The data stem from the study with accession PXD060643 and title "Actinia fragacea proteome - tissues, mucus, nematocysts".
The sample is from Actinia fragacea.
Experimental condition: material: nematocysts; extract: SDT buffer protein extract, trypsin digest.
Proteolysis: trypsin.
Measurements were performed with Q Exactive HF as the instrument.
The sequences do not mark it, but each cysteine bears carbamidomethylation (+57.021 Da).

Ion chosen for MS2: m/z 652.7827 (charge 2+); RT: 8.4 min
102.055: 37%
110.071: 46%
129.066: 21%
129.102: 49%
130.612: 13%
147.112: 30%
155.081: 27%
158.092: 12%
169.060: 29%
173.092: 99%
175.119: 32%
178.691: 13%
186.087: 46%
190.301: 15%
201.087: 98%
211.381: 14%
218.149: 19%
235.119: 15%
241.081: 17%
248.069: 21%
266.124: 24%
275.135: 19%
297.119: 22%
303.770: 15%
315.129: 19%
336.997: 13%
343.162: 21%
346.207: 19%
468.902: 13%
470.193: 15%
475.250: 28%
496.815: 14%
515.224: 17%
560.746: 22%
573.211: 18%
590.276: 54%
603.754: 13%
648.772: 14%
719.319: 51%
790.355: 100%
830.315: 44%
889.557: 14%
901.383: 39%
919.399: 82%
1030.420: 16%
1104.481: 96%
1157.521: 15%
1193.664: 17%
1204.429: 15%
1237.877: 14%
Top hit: AEGQEAEDEQAK (99%)
Modifications: none
Theoretical neutral mass: 1303.5528 Da
Mass error: -1.5 ppm
Matched intensity: 63%
Bond coverage: 9 of 11
Measured neutral mass: 1303.551 Da
Residues the ladder does not order: A1-E2, G3-Q4
Assignments:
790.36: y7
173.09: a2
201.09: b2
1104.48: y10
919.40: y8
590.28: y5
719.32: y6
129.10: y1-H2O
186.09: internal-GQ
830.32: b8
901.38: y8-H2O
102.06: imm. E
147.11: y1
475.25: y4
297.12: internal-EGQ-H2O
315.13: internal-EGQ
218.15: y2
346.21: y3
515.22: y9-H2O^2
158.09: internal-GQ-CO